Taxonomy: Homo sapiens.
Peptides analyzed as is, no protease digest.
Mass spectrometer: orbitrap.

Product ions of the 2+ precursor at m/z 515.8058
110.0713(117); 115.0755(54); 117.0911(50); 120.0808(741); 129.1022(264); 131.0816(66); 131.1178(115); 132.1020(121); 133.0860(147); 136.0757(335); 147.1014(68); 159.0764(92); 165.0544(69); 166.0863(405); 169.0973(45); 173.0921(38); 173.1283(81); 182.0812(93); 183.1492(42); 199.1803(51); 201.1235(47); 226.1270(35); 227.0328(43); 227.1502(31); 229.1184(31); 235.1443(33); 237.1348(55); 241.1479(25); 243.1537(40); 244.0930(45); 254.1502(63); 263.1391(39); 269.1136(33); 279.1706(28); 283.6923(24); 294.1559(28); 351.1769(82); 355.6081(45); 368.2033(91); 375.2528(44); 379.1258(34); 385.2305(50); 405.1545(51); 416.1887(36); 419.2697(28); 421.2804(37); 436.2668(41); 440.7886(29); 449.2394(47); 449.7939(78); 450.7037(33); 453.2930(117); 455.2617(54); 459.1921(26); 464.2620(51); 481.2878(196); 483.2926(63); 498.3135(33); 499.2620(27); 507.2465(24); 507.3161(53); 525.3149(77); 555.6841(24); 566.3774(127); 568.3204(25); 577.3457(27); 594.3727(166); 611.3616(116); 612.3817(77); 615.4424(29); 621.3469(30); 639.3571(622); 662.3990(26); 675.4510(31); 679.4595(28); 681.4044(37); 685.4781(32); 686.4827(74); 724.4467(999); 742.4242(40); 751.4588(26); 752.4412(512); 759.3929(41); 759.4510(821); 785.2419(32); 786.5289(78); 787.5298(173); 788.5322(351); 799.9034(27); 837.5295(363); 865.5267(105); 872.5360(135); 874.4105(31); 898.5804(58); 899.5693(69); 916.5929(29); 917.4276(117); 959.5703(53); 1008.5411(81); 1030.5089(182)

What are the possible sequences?
#1 ASLPRNLLF (99%)

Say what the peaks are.
imm(F) = 120.0808 | a2 = 131.0816 | b2 = 159.0764 | y1 = 166.0863 | b3-18 = 254.1502 | y2 = 279.1706 | internal PRN = 368.2033 | internal LPRN = 481.2878 | b5 = 525.3149 | internal PRNLL = 594.3727 | a6 = 611.3616 | b6-18 = 621.3469 | b6 = 639.3571 | y5 = 662.3990 | a7 = 724.4467 | y6-17 = 742.4242 | b7 = 752.4412 | y6 = 759.4510 | a8 = 837.5295 | b8 = 865.5267 | y7 = 872.5360 | y8 = 959.5703